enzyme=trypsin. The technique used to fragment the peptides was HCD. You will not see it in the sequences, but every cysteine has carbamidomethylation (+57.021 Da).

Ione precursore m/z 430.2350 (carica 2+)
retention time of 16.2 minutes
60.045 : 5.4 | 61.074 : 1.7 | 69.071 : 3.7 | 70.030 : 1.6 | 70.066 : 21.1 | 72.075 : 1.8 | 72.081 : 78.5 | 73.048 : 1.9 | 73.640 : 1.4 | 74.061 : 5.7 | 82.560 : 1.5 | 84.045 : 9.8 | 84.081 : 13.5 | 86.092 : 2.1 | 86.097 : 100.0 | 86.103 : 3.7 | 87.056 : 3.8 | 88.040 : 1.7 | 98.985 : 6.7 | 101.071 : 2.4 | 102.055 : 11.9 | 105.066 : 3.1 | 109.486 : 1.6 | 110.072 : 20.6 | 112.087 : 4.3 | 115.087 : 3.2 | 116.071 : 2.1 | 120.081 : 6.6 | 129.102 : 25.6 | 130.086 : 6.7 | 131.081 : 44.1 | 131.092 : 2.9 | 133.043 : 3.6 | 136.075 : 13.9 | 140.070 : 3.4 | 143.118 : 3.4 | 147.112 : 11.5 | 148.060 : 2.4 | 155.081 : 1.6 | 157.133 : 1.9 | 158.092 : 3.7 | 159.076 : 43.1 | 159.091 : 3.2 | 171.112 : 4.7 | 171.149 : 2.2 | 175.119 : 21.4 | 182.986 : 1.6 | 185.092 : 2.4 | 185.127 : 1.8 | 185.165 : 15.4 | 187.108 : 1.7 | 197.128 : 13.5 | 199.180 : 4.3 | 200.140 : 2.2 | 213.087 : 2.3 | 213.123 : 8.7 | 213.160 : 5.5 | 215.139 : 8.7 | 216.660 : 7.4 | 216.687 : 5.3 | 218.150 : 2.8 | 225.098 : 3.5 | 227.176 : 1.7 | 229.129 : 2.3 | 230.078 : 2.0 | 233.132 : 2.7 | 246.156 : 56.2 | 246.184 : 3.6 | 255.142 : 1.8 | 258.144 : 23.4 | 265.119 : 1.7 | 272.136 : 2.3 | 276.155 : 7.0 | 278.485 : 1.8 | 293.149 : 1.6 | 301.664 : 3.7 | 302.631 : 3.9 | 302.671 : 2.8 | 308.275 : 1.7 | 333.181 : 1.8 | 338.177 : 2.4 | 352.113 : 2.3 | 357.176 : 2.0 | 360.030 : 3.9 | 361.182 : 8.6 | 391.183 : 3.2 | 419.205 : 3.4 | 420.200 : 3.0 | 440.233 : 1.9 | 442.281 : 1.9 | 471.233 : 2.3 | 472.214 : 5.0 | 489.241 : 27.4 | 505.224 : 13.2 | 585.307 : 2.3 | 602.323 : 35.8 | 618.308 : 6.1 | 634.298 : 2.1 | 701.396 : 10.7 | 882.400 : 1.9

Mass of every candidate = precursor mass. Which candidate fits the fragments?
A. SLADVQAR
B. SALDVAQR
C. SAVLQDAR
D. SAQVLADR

C
For the b and y ions, the match counts are 2 for A, 3 for B, 9 for C and 4 for D.

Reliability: 99%
Labelled peaks: a1 (60.045); V immonium (72.081); Q-17 immonium (84.045); L/I immonium (86.097); D immonium (88.040); Q immonium (101.071); R-17 immonium (112.087); a2 (131.081); int. AV-28 (143.118); y1-17 (158.092); b2 (159.076); int. AV (171.112); y1 (175.119); int. VL-28 (185.165); int. VL (213.160); y2-17 (229.129); y2 (246.156); b3 (258.144); y5-17^2 (293.149); y5^2 (301.664); int. LQD (357.176); y3 (361.182); y4-18 (471.233); y4-17 (472.214); y4 (489.241); y5 (602.323); y6 (701.396)